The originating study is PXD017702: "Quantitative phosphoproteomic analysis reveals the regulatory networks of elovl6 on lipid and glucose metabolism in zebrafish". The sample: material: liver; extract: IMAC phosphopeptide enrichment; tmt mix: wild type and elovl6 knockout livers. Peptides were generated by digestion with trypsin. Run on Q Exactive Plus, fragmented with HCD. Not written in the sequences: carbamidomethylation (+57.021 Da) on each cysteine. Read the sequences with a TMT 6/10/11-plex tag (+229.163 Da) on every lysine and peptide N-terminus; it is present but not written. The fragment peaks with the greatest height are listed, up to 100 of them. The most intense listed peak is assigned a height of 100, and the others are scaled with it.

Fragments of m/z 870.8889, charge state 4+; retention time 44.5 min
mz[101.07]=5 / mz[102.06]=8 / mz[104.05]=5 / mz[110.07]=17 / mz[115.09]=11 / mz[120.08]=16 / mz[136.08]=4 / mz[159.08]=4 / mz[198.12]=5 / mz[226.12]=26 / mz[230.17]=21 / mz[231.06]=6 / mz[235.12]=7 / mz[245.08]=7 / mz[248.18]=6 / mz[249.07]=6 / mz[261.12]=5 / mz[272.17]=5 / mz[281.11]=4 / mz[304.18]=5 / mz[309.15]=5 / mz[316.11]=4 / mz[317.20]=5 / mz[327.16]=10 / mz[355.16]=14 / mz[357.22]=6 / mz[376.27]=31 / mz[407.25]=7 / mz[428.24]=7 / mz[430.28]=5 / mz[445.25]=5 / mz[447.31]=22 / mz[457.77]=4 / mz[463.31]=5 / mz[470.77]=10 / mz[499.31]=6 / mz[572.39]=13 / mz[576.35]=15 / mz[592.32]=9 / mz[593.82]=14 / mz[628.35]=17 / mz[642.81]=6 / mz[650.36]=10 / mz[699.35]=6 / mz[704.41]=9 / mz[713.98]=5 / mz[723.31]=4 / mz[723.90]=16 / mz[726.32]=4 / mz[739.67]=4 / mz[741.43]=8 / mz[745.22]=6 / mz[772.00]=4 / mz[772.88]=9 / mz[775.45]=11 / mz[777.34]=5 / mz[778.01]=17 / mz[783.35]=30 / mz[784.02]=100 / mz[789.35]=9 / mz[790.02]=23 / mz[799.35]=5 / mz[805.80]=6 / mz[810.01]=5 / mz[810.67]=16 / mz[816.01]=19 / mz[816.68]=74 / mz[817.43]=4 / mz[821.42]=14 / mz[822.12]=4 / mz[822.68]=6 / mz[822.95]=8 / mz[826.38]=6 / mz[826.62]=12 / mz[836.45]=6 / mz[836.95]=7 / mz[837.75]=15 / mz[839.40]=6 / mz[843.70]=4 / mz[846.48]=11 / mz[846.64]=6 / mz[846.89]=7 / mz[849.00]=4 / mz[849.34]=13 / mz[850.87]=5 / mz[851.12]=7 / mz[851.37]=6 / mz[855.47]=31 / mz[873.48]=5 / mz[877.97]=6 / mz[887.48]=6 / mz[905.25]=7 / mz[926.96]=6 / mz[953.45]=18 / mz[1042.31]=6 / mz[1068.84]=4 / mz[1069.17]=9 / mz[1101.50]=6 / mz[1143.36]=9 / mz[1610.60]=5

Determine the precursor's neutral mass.
In daltons, 3479.526, from (m/z − 1.00728) × 4.

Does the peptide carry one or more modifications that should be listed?
Yes, it bears phosphorylation on S3.

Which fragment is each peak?
  249.07 y2
  745.22 y6
  905.25 y7
  1042.31 y8
  1143.36 y9
  1610.60 y13
  805.80 y13^2+
  317.20 b1
  430.28 b2
  726.32 b4
  953.45 b6
  642.81 b9^2+
  699.35 b10^2+
  772.88 b11^2+
  231.06 y2-H2O
  499.31 b3-H3PO4
  628.35 b4-H3PO4
  741.43 b5-H3PO4
  855.47 b6-H3PO4
  593.82 b9-H3PO4^2+
  650.36 b10-H3PO4^2+
  723.90 b11-H3PO4^2+
  836.45 b13-H3PO4^2+
  926.96 b14-H2O^2+
  309.15 int NPP
  327.16 int PQT
  355.16 int PQE
  445.25 int PPHL
  592.32 int PPHLF
  101.07 imm Q
  102.06 imm E
  110.07 imm H
  120.08 imm F
  230.17 cleaved tag
  836.95 b13-H3PO4^2+ isotope

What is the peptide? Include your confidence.
SIS(+79.97)EINPPHLFPQTPQEITHCHDEDDD
Certainty: near certain

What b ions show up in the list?
b1, b2, b4, b6, b9, b10 and b11.

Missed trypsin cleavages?
No missed cleavages.

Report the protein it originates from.
Cytosolic purine 5'-nucleotidase (nt5c2a, A0A8M2B3I7), residues 540 to 566.

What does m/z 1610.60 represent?
m/z: 1610.60 | Ion: y13 | Description: the last 13 residues (PQEITHCHDEDDD), charge 1+